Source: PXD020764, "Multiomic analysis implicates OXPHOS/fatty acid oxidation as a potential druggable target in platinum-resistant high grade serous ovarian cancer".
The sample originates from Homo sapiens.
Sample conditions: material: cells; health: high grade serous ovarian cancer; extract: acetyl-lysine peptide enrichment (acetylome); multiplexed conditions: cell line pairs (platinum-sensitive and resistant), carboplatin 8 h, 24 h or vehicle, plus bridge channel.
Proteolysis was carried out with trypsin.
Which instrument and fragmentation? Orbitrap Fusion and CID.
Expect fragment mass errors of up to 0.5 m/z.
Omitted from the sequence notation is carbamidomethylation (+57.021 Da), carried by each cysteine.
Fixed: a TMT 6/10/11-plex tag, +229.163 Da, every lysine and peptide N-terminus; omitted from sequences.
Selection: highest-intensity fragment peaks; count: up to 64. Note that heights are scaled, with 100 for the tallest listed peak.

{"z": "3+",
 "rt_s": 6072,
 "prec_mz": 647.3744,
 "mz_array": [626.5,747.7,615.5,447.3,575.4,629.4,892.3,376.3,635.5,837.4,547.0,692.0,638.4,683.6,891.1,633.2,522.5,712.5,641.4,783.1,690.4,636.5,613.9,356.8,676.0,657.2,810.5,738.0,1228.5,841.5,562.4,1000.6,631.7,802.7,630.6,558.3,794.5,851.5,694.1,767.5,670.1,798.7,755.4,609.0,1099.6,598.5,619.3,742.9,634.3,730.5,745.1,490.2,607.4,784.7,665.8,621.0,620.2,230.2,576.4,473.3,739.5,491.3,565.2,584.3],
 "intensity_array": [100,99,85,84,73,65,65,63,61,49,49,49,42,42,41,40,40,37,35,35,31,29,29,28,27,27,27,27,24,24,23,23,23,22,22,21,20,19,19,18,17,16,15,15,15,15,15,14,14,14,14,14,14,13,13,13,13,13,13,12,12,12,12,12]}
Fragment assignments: 376.3 is y1, 447.3 is y2, 575.4 is y3, 712.5 is y4, 356.8 is y4 2+, 841.5 is y5, 690.4 is b4, 837.4 is b5, 1000.6 is b6, 1099.6 is b7, 1228.5 is b8, 683.6 is b9 2+, 747.7 is b10 2+, 783.1 is b11 2+, 558.3 is y3-NH3, 641.4 is p-H2O 3+, 576.4 is y3 iso1
Peptide candidates:
* AYILFYVEHQAK [0.99]
Modifications: only the fixed ones | Mass error: +2.1 ppm | Intensity explained: 35% | Cleavages seen: 8 of 11 | Protein match: Ubiquitin carboxyl-terminal hydrolase 3 (USP3, Q9Y6I4) | Position in protein: 503-514 | Organism: Homo sapiens | Measured neutral mass: 1939.101 Da | Stretches of unproven order: A1-L4